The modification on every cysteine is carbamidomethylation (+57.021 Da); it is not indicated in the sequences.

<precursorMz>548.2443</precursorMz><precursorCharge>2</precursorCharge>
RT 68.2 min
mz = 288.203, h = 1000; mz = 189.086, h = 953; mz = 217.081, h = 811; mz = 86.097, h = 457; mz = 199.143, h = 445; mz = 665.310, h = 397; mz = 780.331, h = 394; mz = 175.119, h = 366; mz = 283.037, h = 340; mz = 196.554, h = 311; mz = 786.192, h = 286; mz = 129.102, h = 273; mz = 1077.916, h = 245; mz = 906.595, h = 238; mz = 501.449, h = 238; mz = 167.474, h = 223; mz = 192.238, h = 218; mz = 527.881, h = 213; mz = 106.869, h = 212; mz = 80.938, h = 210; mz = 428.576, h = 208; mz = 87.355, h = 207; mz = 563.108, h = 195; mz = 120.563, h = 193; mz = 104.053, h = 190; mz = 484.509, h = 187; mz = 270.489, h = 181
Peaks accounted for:
immonium L/I	86.10
immonium M	104.05
y1	175.12
a2	189.09
b2	217.08
y2	288.20
y5	665.31
y6	780.33
First choice: SEVDMMDIR, probability 99%
PTMs: none
Mass error: +0.4 ppm
Share of listed intensity explained: 50%
Protein match: Annexin (ANXA5, A0A671YT50)
Measured neutral mass: 1094.474 Da
Order not shown by the fragments: S1-E2, M5-D7

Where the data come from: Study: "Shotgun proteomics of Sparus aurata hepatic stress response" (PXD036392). Sample from Sparus aurata. Sample conditions: material: liver; trial: overcrowding; time: 54 days. Peptides were produced with trypsin as the protease. The instrument used was Q Exactive.